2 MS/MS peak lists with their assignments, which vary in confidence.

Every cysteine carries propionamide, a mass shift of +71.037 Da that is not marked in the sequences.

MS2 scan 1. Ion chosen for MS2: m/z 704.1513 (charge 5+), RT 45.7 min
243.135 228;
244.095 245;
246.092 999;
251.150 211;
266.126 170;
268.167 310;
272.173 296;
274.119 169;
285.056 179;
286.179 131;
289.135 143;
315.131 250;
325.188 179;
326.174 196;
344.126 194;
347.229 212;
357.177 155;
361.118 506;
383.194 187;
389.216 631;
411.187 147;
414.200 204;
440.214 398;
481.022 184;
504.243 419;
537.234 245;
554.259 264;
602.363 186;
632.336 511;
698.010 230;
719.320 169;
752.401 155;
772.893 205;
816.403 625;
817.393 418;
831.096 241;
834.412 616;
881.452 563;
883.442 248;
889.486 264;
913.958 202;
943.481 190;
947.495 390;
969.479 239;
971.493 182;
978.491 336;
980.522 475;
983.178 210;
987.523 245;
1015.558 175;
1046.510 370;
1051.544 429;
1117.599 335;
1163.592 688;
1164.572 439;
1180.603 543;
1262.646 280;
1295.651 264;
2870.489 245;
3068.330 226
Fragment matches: 246.092 -> b2; 268.167 -> int IAT-H2O; 286.179 -> int IAT; 325.188 -> int PLN; 326.174 -> int DPL; 344.126 -> int MDP; 361.118 -> b3; 389.216 -> y3; 414.200 -> int DNIA; 440.214 -> int DPLN; 504.243 -> y4; 554.259 -> int PLNDN; 632.336 -> y5; 698.010 -> y17+++; 772.893 -> b14-H2O++; 816.403 -> y6-H2O; 817.393 -> y6-NH3; 834.412 -> y6; 913.958 -> y15++; 947.495 -> y7; 969.479 -> y16-NH3++; 1046.510 -> y17++; 1163.592 -> y9; 1262.646 -> y10
Sequence: NMDPLNDNIATLLHQSSDKFVSELW(ox)KDVDR (40%)

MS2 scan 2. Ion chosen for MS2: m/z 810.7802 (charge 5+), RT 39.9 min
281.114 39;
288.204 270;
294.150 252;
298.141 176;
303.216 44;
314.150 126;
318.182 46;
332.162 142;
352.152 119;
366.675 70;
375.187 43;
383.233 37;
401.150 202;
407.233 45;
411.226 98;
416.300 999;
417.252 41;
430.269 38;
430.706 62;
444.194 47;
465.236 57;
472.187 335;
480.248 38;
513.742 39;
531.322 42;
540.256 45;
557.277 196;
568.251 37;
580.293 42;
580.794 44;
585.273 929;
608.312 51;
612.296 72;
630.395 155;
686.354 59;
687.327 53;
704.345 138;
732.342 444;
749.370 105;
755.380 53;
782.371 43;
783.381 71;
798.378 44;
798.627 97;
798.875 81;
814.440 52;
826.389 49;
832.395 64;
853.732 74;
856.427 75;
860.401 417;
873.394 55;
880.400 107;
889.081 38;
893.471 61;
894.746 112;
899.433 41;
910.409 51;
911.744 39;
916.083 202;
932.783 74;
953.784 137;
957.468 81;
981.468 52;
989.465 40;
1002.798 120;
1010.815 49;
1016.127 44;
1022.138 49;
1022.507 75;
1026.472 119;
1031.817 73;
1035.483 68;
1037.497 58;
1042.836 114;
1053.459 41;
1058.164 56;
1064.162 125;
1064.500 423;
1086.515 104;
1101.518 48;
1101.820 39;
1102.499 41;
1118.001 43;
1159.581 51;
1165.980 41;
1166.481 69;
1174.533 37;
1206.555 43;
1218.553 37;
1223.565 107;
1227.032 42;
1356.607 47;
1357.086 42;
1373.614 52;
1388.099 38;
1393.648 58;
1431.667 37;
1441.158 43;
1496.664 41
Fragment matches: 288.204 -> y2; 298.141 -> int PEA; 314.150 -> int PSF-H2O; 318.182 -> int FLG; 332.162 -> int PSF; 401.150 -> b3; 411.226 -> int PEAL; 444.194 -> a4; 472.187 -> b4; 557.277 -> a5; 585.273 -> b5; 686.354 -> int PEALFQ; 704.345 -> a6; 732.342 -> b6; 860.401 -> b7; 989.465 -> y16-H2O++; 1026.472 -> b9-H2O; 1174.533 -> b10-NH3
Sequence: CPEALFQPSFLGMESCGIHETTFNSIM(ox)KCDVDIR at M+2 (45%); CPEALFQPSFLGM(ox)ESCGIHETTFNSIMKCDVDIR at M+2 (10%)

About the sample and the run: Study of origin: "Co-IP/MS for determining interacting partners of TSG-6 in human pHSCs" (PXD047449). organism=Homo sapiens. The sample: material: primary hepatic stellate cells; treatment: vehicle (PBS); time: 2 h; extract: anti-His tag co-immunoprecipitation. Enzymatic digestion was performed using trypsin. MS/MS on Orbitrap Fusion, fragmentation by HCD.